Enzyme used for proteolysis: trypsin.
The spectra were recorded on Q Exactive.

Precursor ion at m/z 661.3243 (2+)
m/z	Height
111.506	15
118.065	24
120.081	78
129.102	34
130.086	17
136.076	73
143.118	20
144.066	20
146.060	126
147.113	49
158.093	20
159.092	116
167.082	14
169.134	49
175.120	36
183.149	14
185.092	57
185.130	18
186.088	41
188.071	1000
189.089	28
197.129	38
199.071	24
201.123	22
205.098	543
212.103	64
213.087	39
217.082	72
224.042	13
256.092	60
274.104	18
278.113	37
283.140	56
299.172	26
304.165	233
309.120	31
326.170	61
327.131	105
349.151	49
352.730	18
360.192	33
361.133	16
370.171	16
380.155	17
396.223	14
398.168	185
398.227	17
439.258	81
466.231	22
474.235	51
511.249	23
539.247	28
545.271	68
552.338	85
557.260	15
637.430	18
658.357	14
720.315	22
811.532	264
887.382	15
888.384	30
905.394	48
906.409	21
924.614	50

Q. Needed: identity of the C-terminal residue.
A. Tryptophan (W).

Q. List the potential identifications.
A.
1. DTGSPVYNAIVW, firm, 99%

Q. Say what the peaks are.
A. {"205.098": "y(1)", "304.165": "y(2)", "217.082": "b(2)", "274.104": "b(3)", "361.133": "b(4)", "557.260": "b(6)", "720.315": "b(7)", "905.394": "b(9)", "199.071": "b(2)-H2O", "256.092": "b(3)-H2O", "539.247": "b(6)-H2O", "887.382": "b(9)-H2O", "888.384": "b(9)-NH3", "189.089": "a(2)", "299.172": "int(NAI)", "349.151": "int(YNA)", "360.192": "int(PVY)", "474.235": "int(PVYN)", "545.271": "int(PVYNA)", "658.357": "int(PVYNAI)", "136.076": "imm. Y", "159.092": "imm. W"}

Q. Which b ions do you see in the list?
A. b2, b3, b4, b6, b7 and b9.

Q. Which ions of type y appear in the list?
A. y1 and y2.